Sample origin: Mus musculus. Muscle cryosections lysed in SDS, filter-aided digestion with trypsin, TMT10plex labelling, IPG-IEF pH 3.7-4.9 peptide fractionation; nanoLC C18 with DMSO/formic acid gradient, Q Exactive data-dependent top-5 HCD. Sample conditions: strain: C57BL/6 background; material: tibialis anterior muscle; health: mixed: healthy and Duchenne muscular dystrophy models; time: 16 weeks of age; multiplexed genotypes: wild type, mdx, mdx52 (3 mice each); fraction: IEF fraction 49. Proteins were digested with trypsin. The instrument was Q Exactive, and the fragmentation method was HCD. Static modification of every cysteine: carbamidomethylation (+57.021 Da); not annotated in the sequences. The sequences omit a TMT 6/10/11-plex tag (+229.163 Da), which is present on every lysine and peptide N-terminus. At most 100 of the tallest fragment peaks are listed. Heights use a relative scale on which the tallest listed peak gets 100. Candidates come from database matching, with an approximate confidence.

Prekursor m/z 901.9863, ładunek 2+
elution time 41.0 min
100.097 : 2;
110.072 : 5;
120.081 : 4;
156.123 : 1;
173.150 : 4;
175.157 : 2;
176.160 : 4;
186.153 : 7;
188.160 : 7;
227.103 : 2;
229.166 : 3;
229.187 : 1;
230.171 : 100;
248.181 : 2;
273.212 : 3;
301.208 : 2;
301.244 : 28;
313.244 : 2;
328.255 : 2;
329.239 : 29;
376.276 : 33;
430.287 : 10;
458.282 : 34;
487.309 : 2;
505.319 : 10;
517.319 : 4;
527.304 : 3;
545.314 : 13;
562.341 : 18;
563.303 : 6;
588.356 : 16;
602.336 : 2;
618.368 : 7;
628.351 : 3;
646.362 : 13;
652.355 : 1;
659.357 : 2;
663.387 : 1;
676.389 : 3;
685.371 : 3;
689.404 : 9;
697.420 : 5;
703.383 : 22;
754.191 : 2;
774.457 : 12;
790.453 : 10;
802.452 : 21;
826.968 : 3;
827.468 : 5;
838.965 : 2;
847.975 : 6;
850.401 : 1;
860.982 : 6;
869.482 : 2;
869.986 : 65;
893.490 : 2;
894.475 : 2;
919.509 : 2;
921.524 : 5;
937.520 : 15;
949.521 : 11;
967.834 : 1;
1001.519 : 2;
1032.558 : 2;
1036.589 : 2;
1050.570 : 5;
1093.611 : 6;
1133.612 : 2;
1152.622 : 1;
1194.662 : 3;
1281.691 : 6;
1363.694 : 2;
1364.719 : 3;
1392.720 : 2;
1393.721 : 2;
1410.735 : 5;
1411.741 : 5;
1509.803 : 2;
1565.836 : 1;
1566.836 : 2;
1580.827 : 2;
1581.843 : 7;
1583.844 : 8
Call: VESTGVFTTM[Oxidation]EK
Confidence: high
Modifications: oxidation on M10; Elemental formula: C73[13C]8H133N15[15N]2O26S; Calculated mass: 1801.9537 Da; Order taken from the database: none
Assignments: imm. F (120.081), cleaved tag (230.171), a1 (301.244), b1 (329.239), y1 (376.276), a2 (430.287), b2 (458.282), y2-H2O (487.309), y2 (505.319), a3 (517.319), b3-H2O (527.304), b3 (545.314), y3-CH4SO (588.356), a4 (618.368), b4-H2O (628.351), b4 (646.362), y3 (652.355), b5-H2O (685.371), y4-CH4SO (689.404), b5 (703.383), a6 (774.457), y5-CH4SO (790.453), b6 (802.452), precursor-CH4SO++ (869.986), a7 (921.524), y6-CH4SO (937.520), b7 (949.521), y6 (1001.519), b8-H2O (1032.558), y7-CH4SO (1036.589), b8 (1050.570), y8-CH4SO (1093.611), b9-H2O (1133.612), y9-CH4SO (1194.662), y10-CH4SO (1281.691), b11-CH4SO (1363.694), y11-CH4SO (1410.735), y11-CH4SO iso1 (1411.741)